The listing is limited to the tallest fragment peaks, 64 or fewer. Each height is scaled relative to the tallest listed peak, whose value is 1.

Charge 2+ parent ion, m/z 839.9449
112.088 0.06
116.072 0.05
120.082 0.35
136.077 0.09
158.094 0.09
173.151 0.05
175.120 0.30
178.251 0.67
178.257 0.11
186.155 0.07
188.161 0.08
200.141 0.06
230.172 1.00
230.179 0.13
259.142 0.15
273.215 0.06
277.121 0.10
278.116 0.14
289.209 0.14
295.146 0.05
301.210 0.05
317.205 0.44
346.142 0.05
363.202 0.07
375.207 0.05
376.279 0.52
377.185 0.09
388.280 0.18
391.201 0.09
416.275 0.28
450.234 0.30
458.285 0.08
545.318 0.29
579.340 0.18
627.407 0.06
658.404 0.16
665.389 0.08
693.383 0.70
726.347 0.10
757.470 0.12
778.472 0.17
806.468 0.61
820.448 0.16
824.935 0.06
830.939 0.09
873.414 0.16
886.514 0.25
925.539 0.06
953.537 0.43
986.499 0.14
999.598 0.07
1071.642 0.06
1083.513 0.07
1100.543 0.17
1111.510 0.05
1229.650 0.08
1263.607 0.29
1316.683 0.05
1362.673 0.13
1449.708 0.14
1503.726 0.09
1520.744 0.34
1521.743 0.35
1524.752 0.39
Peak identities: whole tag = 230.17 | b_4 = 693.38 | b_5 = 806.47 | b_1 = 317.21 | b_6 = 953.54 | immonium F = 120.08 | y_4 = 450.23 | y_1 = 175.12 | y_10 = 1263.61 | b_2 = 416.28 | a_2 = 388.28 | b_3 = 579.34 | a_5 = 778.47 | y_9 = 1100.54 | y_7 = 873.41 | y_2-NH3 = 259.14 | int YN = 278.12 | a_1 = 289.21 | y_8 = 986.50 | y_11 = 1362.67 | y_6 = 726.35 | int FE = 277.12 | y_1-NH3 = 158.09 | precursor-H2O(2+) = 830.94 | immonium Y = 136.08 | int VYN = 377.19 | int YNL = 391.20 | b_8 = 1229.65 | a_4 = 665.39 | y_9-NH3 = 1083.51 | y_3 = 363.20 | a_6 = 925.54 | immonium R-NH3 = 112.09 | int FF = 295.15 | b_9 = 1316.68 | int NLF = 375.21
Plausible peptides:
  [TMT6plex]-SVYNLFFESSTR: 99%
Modified residues: a TMT 6/10/11-plex tag on the N-terminus
Chemical formula: C74[13C]4H116N17[15N]O23
Backbone bonds with an ion: 9 of 11
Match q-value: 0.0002
From protein: Aspartate carbamoyltransferase catalytic subunit (pyrB, B8FT13)
Organism: Desulfitobacterium hafniense
Order not fixed by the main ion series: F7-E8, S10-T11

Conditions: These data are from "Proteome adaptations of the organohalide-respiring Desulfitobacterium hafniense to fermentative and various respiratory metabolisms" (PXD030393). Sample from Desulfitobacterium hafniense DCB-2. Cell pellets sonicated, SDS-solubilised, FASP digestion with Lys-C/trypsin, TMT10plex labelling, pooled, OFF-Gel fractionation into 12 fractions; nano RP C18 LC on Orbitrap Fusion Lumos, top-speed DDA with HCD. Enzyme: trypsin. Instrument: Orbitrap Fusion Lumos, HCD.